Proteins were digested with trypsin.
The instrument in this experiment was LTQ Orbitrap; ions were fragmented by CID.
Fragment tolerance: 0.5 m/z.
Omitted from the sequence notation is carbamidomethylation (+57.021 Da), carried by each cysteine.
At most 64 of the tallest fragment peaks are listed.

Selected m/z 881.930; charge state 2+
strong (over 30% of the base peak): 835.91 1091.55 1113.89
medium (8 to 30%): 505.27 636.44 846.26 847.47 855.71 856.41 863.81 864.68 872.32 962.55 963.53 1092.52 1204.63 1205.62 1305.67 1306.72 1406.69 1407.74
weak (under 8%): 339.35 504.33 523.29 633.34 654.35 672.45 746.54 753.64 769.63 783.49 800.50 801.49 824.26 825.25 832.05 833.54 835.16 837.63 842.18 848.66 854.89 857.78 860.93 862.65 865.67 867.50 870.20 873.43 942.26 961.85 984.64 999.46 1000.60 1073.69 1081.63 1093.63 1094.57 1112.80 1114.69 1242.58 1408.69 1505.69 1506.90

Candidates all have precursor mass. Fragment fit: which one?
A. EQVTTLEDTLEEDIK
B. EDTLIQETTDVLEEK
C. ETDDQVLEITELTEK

A fits best. Matched ions (b and y): 13 for A, 1 for B and 3 for C.

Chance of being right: 99%
Ion assignments:
y4+: 504.33
y5+: 633.34
b6-H2O+: 654.35
b6+: 672.45
y6+: 746.54
b7-H2O+: 783.49
b7+: 801.49
y7+: 847.47
y7+ M+1: 848.66
y8+: 962.55
y8+ M+1: 963.53
b9-H2O+: 999.46
y9+: 1091.55
y9+ M+1: 1092.52
y10+: 1204.63
y10+ M+1: 1205.62
b11-NH3+: 1242.58
y11+: 1305.67
y12+: 1406.69
y13+: 1505.69